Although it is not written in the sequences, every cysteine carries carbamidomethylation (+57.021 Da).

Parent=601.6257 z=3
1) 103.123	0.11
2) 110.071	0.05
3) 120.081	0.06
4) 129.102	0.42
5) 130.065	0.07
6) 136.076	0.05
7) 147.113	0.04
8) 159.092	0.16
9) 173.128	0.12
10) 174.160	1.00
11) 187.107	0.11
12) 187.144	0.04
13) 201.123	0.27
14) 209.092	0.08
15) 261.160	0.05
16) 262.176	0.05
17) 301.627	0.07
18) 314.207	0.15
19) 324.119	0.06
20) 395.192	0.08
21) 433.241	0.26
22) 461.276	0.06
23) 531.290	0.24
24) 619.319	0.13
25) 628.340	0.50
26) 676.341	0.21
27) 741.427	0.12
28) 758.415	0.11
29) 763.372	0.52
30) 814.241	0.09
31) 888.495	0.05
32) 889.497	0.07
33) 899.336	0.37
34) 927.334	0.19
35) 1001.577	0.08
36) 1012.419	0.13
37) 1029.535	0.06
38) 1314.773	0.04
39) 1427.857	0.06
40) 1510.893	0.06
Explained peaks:
110.071 H immonium
120.081 F immonium
129.102 y1-H2O
147.113 y1
209.092 b2-H2O
324.119 b3-H2O
758.415 y6
1029.535 y9
Best candidate: EPDVMTTN[+0.9840]GVFHVIDK
Probability correct: 0.55
Alternative assignments: something else (0.45)
Precursor neutral mass: 1801.855 Da

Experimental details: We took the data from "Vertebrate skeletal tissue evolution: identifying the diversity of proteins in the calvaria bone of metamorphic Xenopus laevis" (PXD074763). Organism(s): Xenopus laevis. Experimental condition: material: calvaria bone (frontoparietal); time: stage NF60 (metamorphic tadpole). Cleavage enzyme: trypsin. MS instrument: Q Exactive HF-X. Where isotope peaks gave a fragment's charge, it was converted to its singly charged m/z.